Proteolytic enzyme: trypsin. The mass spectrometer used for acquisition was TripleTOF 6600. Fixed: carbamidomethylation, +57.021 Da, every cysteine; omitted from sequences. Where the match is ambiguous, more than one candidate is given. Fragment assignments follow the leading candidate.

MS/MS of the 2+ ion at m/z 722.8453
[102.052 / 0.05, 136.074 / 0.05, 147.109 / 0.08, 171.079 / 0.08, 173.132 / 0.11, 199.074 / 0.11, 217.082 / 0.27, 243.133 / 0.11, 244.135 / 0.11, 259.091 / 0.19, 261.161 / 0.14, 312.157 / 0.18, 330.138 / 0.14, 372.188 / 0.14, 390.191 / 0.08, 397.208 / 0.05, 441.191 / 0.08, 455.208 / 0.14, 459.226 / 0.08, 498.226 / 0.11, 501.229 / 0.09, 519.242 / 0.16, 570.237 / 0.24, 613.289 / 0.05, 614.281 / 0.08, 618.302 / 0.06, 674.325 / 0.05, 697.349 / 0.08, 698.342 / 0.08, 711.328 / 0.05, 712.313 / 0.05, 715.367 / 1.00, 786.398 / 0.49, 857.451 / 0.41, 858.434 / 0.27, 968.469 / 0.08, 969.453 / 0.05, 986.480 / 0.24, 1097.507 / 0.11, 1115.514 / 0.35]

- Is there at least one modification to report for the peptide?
  No modifications to list.

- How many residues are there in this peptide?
  It contains 13 residues.

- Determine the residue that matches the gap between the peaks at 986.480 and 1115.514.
  A difference of 129.034 is observed; it matches glutamate (E), residue mass 129.043.

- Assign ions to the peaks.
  {"261.161": "y2 +NK", "390.191": "y3 +E", "519.242": "y4 +E", "618.302": "y5 +V", "715.367": "y6 +P", "786.398": "y7 +A", "857.451": "y8 +A", "986.480": "y9 +E", "1115.514": "y10 +E", "217.082": "b2 +ES", "372.188": "y3-H2O", "501.229": "y4-H2O", "697.349": "y6-H2O", "698.342": "y6-NH3", "968.469": "y9-H2O", "969.453": "y9-NH3", "1097.507": "y10-H2O", "199.074": "b2-H2O", "312.157": "b3-H2O", "441.191": "b4-H2O", "570.237": "b5-H2O", "712.313": "b7-H2O", "243.133": "int(IE)", "259.091": "int(EE)", "397.208": "int(APVE)"}

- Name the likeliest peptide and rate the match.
  #1 ESIEEAAPVEENK	very high

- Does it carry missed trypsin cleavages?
  Missed sites: 0.

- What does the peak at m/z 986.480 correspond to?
  The peak at m/z 986.480 is the ion y9, which here means the last 9 residues (EAAPVEENK), charge 1+.

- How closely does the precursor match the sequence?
  That is an error of +2.2 ppm, since the calculated m/z is 722.8437.